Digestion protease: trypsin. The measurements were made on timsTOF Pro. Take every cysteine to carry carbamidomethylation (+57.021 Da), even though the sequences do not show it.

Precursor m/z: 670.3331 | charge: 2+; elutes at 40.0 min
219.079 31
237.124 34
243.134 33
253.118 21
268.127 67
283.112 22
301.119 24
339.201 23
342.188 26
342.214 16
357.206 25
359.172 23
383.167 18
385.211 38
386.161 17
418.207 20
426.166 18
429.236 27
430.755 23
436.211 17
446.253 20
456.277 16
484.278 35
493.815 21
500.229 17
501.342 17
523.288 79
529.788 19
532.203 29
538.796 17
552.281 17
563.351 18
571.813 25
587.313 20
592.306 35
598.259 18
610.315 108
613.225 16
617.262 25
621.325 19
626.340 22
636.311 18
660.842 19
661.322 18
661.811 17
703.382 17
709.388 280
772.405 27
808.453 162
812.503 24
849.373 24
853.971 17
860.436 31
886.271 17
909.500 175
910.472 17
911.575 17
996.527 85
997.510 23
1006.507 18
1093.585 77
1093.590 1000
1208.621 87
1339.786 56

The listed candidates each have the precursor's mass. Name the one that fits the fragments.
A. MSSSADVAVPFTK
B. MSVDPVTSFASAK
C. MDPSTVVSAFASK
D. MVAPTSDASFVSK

Answer: C

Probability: 0.99
Interpreted peaks:
219.079	a2
446.253	y9-H2O++
484.278	int PSTVV
523.288	y5
532.203	b5
592.306	y6-H2O
610.315	y6
661.322	precursor-H2O++
661.811	precursor-NH3++
709.388	y7
808.453	y8
909.500	y9
996.527	y10
1093.590	y11
1208.621	y12